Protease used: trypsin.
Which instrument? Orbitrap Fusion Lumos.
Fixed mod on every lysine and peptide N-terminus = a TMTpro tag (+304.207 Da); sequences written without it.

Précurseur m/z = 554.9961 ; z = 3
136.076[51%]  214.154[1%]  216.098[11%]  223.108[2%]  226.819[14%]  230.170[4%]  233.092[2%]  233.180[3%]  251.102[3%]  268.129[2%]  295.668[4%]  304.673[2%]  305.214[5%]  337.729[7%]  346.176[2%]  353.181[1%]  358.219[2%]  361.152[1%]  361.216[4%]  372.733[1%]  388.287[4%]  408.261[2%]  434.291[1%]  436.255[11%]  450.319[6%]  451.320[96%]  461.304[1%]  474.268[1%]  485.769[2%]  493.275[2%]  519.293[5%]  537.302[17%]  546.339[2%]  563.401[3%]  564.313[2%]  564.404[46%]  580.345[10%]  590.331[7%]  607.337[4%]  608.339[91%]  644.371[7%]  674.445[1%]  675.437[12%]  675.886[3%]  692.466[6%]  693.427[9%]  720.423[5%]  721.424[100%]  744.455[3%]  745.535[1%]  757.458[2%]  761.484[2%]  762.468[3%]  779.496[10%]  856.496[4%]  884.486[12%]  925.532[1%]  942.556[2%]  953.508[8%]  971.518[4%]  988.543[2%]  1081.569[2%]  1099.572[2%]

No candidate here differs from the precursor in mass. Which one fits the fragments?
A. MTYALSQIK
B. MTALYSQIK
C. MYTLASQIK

B. Totals of matched b and y ions: 9 for A, 12 for B and 8 for C.

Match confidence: 99%
Peak labels:
451.320,y1
564.404,y2
692.466,y3
779.496,y4
942.556,y5
436.255,b1
537.302,b2
608.339,b3
721.424,b4
884.486,b5
971.518,b6
1099.572,b7
434.291,y1-NH3
675.437,y3-NH3
761.484,y4-H2O
762.468,y4-NH3
925.532,y5-NH3
519.293,b2-H2O
590.331,b3-H2O
953.508,b6-H2O
1081.569,b7-H2O
408.261,a1
580.345,a3
693.427,a4
856.496,a5
216.098,SQ internal
223.108,YS-CO internal
233.092,YS-H2O internal
251.102,YS internal
136.076,Imm-Y
305.214,intact tag